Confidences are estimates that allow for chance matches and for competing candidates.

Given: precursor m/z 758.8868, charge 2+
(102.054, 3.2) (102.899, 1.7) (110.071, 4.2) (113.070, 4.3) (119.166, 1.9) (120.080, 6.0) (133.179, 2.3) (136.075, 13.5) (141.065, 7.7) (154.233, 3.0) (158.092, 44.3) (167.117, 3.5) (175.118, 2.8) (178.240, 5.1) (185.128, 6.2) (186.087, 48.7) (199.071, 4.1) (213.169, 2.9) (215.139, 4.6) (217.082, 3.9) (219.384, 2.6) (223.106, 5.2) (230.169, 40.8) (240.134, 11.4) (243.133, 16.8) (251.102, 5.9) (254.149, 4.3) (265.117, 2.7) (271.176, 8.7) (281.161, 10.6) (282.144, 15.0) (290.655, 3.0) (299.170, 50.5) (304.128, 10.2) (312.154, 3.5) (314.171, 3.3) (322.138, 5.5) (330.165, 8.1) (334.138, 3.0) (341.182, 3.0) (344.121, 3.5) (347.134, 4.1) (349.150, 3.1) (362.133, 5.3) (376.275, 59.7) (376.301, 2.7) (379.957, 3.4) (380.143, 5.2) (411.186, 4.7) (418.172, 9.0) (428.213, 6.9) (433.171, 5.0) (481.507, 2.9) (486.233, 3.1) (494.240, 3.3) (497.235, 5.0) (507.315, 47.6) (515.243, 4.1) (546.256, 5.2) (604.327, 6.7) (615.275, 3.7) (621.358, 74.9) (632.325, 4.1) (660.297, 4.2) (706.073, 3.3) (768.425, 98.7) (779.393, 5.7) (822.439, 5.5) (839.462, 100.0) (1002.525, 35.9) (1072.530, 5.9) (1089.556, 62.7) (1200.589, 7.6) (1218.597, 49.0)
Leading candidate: NALESYAFNMK(tmt)
Estimated confidence: very strong, 99%
Could also be: none
Formula: C65[13C]4H106N15[15N]O20S
Calculated monoisotopic mass: 1515.7595 Da
Explained intensity: 87%
Bonds covered: 9 of 10
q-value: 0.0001
Peak assignments: 102.054 [E immonium] | 120.080 [F immonium] | 136.075 [Y immonium] | 158.092 [a2] | 185.128 [int. AL] | 186.087 [b2] | 199.071 [int. ES-H2O] | 215.139 [int. LE-CO] | 217.082 [int. ES] | 223.106 [int. SY-CO] | 230.169 [whole tag] | 243.133 [int. LE] | 251.102 [int. SY] | 271.176 [a3] | 281.161 [b3-H2O] | 282.144 [b3-NH3] | 299.170 [b3] | 304.128 [int. SYA-H2O] | 312.154 [int. LES-H2O] | 314.171 [int. ALE] | 322.138 [int. SYA] | 330.165 [int. LES] | 362.133 [int. ESY-H2O] | 376.275 [y1] | 380.143 [int. ESY] | 411.186 [b4-NH3] | 428.213 [b4] | 497.235 [b5-H2O] | 507.315 [y2] | 515.243 [b5] | 604.327 [y3-NH3] | 621.358 [y3] | 660.297 [b6-H2O] | 768.425 [y4] | 822.439 [y5-NH3] | 839.462 [y5] | 1002.525 [y6] | 1072.530 [y7-NH3] | 1089.556 [y7] | 1200.589 [y8-H2O] | 1218.597 [y8]

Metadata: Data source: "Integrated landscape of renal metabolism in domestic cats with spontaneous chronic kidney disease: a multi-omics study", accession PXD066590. The sample was taken from Felis catus. The sample: material: kidney cortex. Protein cleavage by trypsin. The peptides were measured on Orbitrap Fusion Lumos.